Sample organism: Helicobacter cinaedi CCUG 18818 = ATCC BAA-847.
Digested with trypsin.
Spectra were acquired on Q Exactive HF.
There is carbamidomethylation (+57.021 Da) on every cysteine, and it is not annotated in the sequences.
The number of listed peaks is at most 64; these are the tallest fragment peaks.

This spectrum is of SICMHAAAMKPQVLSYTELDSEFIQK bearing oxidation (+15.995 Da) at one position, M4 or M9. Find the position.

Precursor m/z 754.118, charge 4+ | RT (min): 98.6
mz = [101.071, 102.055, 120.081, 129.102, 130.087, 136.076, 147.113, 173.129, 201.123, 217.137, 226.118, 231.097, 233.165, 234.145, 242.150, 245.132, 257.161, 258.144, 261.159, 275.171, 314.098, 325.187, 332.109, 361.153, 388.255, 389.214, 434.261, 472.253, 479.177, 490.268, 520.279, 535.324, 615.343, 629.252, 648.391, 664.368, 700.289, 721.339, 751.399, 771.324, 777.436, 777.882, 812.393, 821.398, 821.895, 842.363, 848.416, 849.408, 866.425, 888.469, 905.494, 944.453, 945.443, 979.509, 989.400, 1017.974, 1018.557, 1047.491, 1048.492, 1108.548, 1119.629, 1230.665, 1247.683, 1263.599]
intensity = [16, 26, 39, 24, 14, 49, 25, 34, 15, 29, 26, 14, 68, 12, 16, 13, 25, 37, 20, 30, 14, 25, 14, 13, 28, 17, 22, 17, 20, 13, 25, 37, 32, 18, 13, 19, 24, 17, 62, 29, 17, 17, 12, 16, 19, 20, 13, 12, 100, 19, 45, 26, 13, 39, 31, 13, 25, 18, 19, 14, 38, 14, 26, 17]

The signal assigned to b6 at 700.289, b7 at 771.324 and b8 at 842.363 is compatible with M9 and not with M4. With the modification at M9, the peptide reads SICMHAAAM(+15.99)KPQVLSYTELDSEFIQK.

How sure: secure
Ions assigned:
147.113	y1
275.171	y2
388.255	y3
535.324	y4
664.368	y5
751.399	y6
866.425	y7
979.509	y8
1108.548	y9
201.123	b2
361.153	b3
629.252	b5
700.289	b6
771.324	b7
842.363	b8
989.400	b9
721.339	b13(2+)
777.882	b14(2+)
821.398	b15(2+)
1017.974	b18(2+)
129.102	y1-18
130.087	y1-17
257.161	y2-18
258.144	y2-17
848.416	y7-18
812.393	b15-18(2+)
944.453	b17-18(2+)
173.129	a2
226.118	int PQ
231.097	int TE
242.150	int IQ
314.098	int DSE-18
325.187	int PQV
332.109	int DSE
479.177	int DSEF
101.071	imm Q
102.055	imm E
120.081	imm F
136.076	imm Y
821.895	b15(2+)+i
Likely also present: FIQTIQETISLSK (2+, m/z 754.42): y2 234.145, b2 261.159, y4 434.261, b4 490.268, y6 648.391, y7 777.436, y8 905.494, y10 1119.629, y11 1247.683